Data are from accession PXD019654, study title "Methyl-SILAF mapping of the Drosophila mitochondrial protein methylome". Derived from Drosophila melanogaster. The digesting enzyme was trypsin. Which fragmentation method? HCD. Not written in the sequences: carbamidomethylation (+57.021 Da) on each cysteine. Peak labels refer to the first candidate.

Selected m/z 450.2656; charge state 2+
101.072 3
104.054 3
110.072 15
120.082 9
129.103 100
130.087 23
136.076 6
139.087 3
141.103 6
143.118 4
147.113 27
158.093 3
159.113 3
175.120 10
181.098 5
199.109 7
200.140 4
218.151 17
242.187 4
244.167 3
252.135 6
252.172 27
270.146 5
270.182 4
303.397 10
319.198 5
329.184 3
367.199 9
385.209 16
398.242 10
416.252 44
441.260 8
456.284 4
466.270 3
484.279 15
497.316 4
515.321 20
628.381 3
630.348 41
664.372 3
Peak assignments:
147.113	y1
218.151	y2
319.198	y3
416.252	y4
515.321	y5
630.348	y6
270.182	b2
385.209	b3
484.279	b4
129.103	y1-H2O
130.087	y1-NH3
200.140	y2-H2O
398.242	y4-H2O
252.172	b2-H2O
367.199	b3-H2O
466.270	b4-H2O
664.372	b6-H2O
242.187	a2
456.284	a4
441.260	p-H2O^2
181.098	int(PT-H2O)
199.109	int(PT)
252.135	int(PTA-H2O)
270.146	int(PTA)
Proposed sequence: [+27.9949]-LKDVPTAK
Confidence in the match: 90%
Formula: C40H70N10O13; Theoretical neutral mass: 898.5124 Da; Mass error: +4.7 ppm; Cleavages seen: 6 of 7